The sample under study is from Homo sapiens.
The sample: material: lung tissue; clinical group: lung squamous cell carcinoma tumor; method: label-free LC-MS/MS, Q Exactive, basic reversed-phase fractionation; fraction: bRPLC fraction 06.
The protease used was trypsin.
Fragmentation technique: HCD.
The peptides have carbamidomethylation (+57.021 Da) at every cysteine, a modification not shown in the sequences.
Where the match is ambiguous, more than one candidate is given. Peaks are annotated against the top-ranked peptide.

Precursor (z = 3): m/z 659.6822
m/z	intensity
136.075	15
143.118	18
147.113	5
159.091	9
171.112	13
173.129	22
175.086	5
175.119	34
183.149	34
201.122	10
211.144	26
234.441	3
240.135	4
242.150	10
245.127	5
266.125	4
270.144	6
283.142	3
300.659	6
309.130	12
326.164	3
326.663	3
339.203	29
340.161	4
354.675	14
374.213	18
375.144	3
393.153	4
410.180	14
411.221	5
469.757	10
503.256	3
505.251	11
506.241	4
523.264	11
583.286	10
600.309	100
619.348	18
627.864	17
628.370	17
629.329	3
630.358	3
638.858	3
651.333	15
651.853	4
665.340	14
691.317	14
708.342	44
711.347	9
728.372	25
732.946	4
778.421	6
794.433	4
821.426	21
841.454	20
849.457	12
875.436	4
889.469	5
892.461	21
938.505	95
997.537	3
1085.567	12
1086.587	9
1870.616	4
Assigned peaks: 175.119 = y1+ +R, 374.213 = y3+ +AQ, 503.256 = y4+ +E, 600.309 = y5+ +P, 300.659 = y5++, 728.372 = y6+ +Q, 841.454 = y7+ +L, 938.505 = y8+ +P, 469.757 = y8++, 1085.567 = y9+ +F, 309.130 = b2+ +[+43.0058]-HQ, 410.180 = b3+ +T, 523.264 = b4+ +L, 326.164 = b5++ +Q, 708.342 = b6+ +G, 354.675 = b6++, 821.426 = b7+ +L, 411.221 = b7++, 892.461 = b8+ +A, 583.286 = y5-NH3+, 711.347 = y6-NH3+, 393.153 = b3-NH3+, 505.251 = b4-H2O+, 506.241 = b4-NH3+, 691.317 = b6-NH3+, 875.436 = b8-NH3+, 143.118 = internal GL-CO, 171.112 = internal GL, 183.149 = internal PL-CO, 211.144 = internal PL, 242.150 = internal LQ, 245.127 = internal FP, 339.203 = internal PLQ
Peptide: [+43.0058]-HQTLQGLAFPLQPEAQR (0.99)
PTMs: carbamylation on the N-terminus
Formula: C87H137N27O26
Theoretical neutral mass: 1976.0228 Da
Mass error: +1.0 ppm
Intensity explained: 73%
Protein match: Twinfilin-2 (TWF2, Q6IBS0)
Protein positions: 172-188